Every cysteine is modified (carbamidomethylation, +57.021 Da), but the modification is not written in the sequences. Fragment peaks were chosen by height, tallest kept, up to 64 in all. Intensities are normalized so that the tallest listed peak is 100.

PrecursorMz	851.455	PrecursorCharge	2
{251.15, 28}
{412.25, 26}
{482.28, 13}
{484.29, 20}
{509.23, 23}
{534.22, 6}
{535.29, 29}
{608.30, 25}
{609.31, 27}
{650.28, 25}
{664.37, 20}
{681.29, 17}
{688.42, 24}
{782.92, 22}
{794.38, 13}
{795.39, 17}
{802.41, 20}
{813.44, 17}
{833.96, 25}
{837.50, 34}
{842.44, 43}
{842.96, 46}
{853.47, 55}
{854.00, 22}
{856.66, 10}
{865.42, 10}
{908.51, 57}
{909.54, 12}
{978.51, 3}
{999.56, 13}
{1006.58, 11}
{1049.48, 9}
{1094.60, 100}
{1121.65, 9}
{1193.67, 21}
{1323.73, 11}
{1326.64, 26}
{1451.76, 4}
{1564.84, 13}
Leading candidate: HLEEVWALLEHLGR
Chance of being right: 99%
Modifications: none
Calculated mass: 1700.8998 Da
Share of listed intensity explained: 47%
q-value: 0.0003
Protein: Maestro heat-like repeat family member 4 (Mroh4, G3X8W1)
Position in protein: 113-126
Neutral mass: 1700.895 Da
Residues whose order the peaks leave open: L9-E10, H11-R14
Matched peaks:
b2	251.15
y4	482.28
int WALL	484.29
b4	509.23
b5	608.30
y13²⁺	782.92
b6	794.38
y7	837.50
precursor-H2O²⁺	842.44
b7	865.42
y8	908.51
b8	978.51
y9	1094.60
y10	1193.67
y12	1451.76
y13	1564.84

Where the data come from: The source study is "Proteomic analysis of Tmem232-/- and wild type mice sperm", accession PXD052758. The sample analysed here came from Mus musculus. Recorded for this sample: material: sperm from caudal epididymis; time: 8 weeks old; multiplexed genotypes: Tmem232 knockout and wild type. The proteins were cleaved with trypsin. Data acquired on timsTOF Pro. The peak lists were processed by MaxQuant, which moves fragments of known charge to their 1+ m/z.